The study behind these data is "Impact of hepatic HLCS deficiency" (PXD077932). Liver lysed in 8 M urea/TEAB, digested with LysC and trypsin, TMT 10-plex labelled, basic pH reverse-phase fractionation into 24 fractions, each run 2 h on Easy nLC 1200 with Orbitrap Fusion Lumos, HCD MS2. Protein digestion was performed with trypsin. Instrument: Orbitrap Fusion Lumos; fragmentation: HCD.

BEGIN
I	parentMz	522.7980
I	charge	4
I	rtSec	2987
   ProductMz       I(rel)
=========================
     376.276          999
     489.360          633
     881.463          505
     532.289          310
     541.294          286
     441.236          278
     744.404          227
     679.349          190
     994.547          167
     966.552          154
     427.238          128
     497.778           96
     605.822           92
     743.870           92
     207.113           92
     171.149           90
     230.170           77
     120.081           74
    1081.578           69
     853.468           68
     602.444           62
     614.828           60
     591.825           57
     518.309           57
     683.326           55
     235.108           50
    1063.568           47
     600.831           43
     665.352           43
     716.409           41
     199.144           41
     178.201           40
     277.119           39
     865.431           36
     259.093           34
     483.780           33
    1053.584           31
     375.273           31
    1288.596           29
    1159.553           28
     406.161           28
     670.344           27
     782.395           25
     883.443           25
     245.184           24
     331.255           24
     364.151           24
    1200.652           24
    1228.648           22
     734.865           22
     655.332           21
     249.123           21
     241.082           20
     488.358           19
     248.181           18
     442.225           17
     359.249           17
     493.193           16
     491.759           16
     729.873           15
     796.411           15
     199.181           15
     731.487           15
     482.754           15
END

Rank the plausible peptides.
VVYRPEHISFEELLK[+229.1629] (almost certain, 99%)

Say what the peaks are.
120.081 is immonium F | 171.149 is a2 | 199.144 is b2 | 207.113 is SF-CO internal | 230.170 is intact tag | 235.108 is SF internal | 241.082 is EE-H2O internal | 245.184 is y2²⁺ | 249.123 is FE-CO internal | 259.093 is EE internal | 277.119 is FE internal | 359.249 is y1-NH3 | 364.151 is SFE internal | 376.276 is y1 | 406.161 is FEE internal | 441.236 is b7²⁺ | 489.360 is y2 | 493.193 is SFEE internal | 497.778 is b8²⁺ | 518.309 is b4 | 532.289 is b9-H2O²⁺ | 541.294 is b9²⁺ | 602.444 is y3 | 605.822 is b10-H2O²⁺ | 614.828 is b10²⁺ | 670.344 is b11-H2O²⁺ | 679.349 is b11²⁺ | 716.409 is a6 | 731.487 is y4 | 734.865 is b12-H2O²⁺ | 743.870 is b12²⁺ | 744.404 is b6 | 853.468 is a7 | 881.463 is b7 | 966.552 is a8 | 994.547 is b8 | 1053.584 is a9 | 1063.568 is b9-H2O | 1081.578 is b9 | 1200.652 is a10 | 1228.648 is b10

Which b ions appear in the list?
b2, b4, b6, b7, b8, b9, b10, b11 and b12.

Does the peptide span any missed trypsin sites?
Zero.